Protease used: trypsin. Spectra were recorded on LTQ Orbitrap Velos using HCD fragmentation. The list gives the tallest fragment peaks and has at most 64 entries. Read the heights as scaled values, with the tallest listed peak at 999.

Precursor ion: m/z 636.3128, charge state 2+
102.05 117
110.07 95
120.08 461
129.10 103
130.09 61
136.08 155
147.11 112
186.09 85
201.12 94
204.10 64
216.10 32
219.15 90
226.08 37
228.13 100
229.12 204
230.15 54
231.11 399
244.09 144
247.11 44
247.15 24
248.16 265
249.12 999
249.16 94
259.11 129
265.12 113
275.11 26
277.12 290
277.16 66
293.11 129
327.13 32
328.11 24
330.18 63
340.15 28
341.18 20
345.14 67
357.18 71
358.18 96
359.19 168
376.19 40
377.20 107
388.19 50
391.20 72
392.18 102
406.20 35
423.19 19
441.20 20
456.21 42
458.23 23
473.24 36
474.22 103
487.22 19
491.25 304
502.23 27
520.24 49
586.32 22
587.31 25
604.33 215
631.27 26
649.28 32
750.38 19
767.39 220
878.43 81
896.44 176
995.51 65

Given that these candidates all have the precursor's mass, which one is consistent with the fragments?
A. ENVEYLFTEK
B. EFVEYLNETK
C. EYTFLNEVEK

B - EFVEYLNETK. b and y ions matched in the spectrum: 3 for A, 10 for B and 2 for C.

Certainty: 99%
Fragment assignments:
ion	m/z
a2	249.12
immonium F	120.08
y4	491.25
b2	277.12
y2	248.16
y6	767.39
y5	604.33
int VE	229.12
y7	896.44
y3-H2O	359.19
immonium Y	136.08
int NE	244.09
b2-H2O	259.11
int EY	293.11
a1	102.05
int EY-CO	265.12
y1	147.11
y3	377.20
y4-NH3	474.22
y1-H2O	129.10
int VEY	392.18
int LN	228.13
b3-H2O	358.18
int VE-CO	201.12
int YL-CO	249.16
int FV-CO	219.15
y7-H2O	878.43
int YLN	391.20
int LNE	357.18
int NET	345.14
int YL	277.16
y8	995.51
y1-NH3	130.09
y2-H2O	230.15
int EYL-H2O	388.19
int EYLN	520.24
b3	376.19
int NE-H2O	226.08
y4-H2O	473.24
int EYL	406.20
int NE-CO	216.10
int NET-H2O	327.13
int EY-H2O	275.11
y5-NH3	587.31
int FV	247.15
int LNET	458.23
y5-H2O	586.32
y6-NH3	750.38
b4-H2O	487.22